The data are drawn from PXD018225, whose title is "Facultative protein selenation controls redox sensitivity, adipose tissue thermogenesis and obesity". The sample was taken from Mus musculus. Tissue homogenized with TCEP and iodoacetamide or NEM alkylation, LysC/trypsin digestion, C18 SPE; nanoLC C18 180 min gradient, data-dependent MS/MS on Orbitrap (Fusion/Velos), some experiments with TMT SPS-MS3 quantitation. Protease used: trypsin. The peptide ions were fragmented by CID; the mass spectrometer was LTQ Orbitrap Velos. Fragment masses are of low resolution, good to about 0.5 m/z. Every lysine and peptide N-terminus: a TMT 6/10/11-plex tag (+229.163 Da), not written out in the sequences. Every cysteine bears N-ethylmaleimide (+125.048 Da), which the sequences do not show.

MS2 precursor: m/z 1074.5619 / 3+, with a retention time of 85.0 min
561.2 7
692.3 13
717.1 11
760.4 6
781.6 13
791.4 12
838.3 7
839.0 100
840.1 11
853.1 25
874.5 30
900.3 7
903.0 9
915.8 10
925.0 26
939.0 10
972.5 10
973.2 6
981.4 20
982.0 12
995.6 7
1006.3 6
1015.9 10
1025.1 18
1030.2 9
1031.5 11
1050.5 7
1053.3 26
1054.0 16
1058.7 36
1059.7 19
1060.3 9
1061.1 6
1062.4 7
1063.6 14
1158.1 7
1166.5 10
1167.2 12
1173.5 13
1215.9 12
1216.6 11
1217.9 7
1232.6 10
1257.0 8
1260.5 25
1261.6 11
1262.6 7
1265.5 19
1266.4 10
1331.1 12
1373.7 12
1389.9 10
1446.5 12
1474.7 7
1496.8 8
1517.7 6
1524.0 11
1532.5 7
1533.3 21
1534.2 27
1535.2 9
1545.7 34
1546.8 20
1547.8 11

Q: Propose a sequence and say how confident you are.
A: TITSQWKEEDATLSS(fo)PAVVMPTMGR
Confidence: probable

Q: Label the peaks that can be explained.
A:
561.2 y5
692.3 y6
717.1 b8^2
760.4 b5
781.6 b9^2
791.4 y7
839.0 b10^2
874.5 b11^2
925.0 b12^2
972.5 b13-H2O^2
981.4 b13^2
1025.1 b14^2
1058.7 y10
1059.7 y10 13C
1166.5 b17^2
1173.5 y11
1216.6 b18^2
1260.5 y12
1261.6 y12 13C
1265.5 b19^2
1331.1 b20^2
1373.7 y13
1389.9 y23^2
1446.5 y24^2
1474.7 y14
1545.7 y15
1546.8 y15 13C